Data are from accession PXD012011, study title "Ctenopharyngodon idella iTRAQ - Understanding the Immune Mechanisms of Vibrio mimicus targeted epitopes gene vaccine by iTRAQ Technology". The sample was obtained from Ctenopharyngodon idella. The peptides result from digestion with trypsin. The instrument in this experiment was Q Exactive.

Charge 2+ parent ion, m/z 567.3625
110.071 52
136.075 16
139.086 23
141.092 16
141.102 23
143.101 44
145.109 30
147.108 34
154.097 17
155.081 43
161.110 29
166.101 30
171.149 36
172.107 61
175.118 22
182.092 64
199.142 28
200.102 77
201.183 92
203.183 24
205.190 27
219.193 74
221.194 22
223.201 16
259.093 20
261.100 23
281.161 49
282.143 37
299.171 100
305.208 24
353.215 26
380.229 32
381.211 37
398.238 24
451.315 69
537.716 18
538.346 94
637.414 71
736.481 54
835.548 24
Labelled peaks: 451.315 [y1 +K[+304.2054]] | 538.346 [y2 +S] | 637.414 [y3 +V] | 736.481 [y4 +V] | 835.548 [y5 +V] | 200.102 [b2 +QA] | 299.171 [b3 +V] | 398.238 [b4 +V] | 182.092 [b2-H2O] | 281.161 [b3-H2O] | 282.143 [b3-NH3] | 380.229 [b4-H2O] | 381.211 [b4-NH3] | 172.107 [a2] | 171.149 [internal VV-CO] | 199.142 [internal VV] | 305.208 [tag ion]
Proposed peptides:
* QAVVVVSK[+304.2054] [99%]
Mods: an iTRAQ 8-plex tag on K8; Formula: C44[13C]7H92N13[15N]O14; Calculated monoisotopic mass: 1132.7123 Da; Precursor mass error: -1.6 ppm; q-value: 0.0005; Organism: Ctenopharyngodon idella; Measured neutral mass: 1132.710 Da; Order taken from the database: Q1-A2